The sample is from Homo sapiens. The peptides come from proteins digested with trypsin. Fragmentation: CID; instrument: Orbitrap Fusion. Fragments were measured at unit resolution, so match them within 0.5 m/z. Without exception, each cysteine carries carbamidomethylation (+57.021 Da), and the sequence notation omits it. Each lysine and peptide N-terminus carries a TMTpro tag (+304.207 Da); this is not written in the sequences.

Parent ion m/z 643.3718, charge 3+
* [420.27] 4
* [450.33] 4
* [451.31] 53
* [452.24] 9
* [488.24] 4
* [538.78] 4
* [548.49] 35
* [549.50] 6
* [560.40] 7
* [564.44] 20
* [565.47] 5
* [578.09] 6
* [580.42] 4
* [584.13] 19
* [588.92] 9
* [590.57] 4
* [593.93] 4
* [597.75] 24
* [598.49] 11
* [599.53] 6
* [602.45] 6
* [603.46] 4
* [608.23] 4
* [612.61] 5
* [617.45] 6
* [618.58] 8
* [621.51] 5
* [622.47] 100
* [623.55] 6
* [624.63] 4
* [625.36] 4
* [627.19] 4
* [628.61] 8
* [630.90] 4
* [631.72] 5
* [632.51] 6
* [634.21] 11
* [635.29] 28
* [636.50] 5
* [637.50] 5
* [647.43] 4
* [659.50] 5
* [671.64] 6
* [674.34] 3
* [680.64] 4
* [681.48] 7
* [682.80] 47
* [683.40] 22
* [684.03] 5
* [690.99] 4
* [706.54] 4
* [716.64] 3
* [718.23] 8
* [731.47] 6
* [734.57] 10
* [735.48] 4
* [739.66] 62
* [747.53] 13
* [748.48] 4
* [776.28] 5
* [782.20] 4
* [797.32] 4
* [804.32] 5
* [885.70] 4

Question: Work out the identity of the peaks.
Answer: 451.31 (y1 +K), 564.44 (y2 +L), 635.29 (y3 +A), 734.57 (y4 +V), 634.21 (b3 +EEA), 747.53 (b4 +I), 548.49 (b7++ +SNM[Oxidation]), 597.75 (b8++ +V), 682.80 (b10++ +VA), 739.66 (b11++ +L), 588.92 (b8-H2O++), 452.24 (y1 13C), 565.47 (y2 13C), 735.48 (y4 13C), 748.48 (b4 13C)

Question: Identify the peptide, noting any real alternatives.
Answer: EEAISNM[Oxidation]VVALK
Est. probability: 99%

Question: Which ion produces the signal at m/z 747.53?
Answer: For m/z 747.53, the assignment is b4: the first 4 residues (EEAI), charge 1+.